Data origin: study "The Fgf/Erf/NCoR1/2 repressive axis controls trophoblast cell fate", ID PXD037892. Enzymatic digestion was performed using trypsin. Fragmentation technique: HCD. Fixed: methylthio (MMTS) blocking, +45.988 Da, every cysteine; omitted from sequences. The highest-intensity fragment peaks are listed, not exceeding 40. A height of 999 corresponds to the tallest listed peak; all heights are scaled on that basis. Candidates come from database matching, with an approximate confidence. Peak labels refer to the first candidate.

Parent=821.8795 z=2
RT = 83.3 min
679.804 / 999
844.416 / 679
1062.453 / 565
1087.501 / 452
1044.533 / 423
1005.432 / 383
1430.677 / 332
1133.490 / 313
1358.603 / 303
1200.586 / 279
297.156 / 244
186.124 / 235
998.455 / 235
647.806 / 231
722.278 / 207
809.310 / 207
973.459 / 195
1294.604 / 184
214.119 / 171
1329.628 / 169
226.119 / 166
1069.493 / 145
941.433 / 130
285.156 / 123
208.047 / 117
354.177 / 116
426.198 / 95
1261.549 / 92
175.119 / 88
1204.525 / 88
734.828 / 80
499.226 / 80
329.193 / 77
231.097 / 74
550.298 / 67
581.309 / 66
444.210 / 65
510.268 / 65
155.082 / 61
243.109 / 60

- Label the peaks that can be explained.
  y1 +R (175.119), y3 +PG (329.193), y6 +PM[Oxidation]C (722.278), y7 +S (809.310), y9 +PV (1005.432), y10 +G (1062.453), y11 +A (1133.490), y12 +A (1204.525), y13 +G (1261.549), y14 +P (1358.603), y14(2+) (679.804), b3 +VGQ (285.156), b6 +PGA (510.268), b7 +A (581.309), y9-CH4SO (941.433), y10-CH4SO (998.455), y11-CH4SO (1069.493), y14-CH4SO (1294.604), y14-CH4SO(2+) (647.806), y15-H2O(2+) (734.828), int(PG) (155.082), int(QP) (226.119), int(PGAA) (297.156), int(QPGA) (354.177)

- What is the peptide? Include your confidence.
  VGQPGAAGPVSPM[Oxidation]CPGR
ID confidence: 99%
Apparently also in the isolation window: NVTELNEPLSNEER, 2+, precursor 822.40. Ions: b2 (214.119), b4 (444.210), y7 (844.416), y8 (973.459), y9 (1087.501), y10 (1200.586), y11 (1329.628), y12 (1430.677)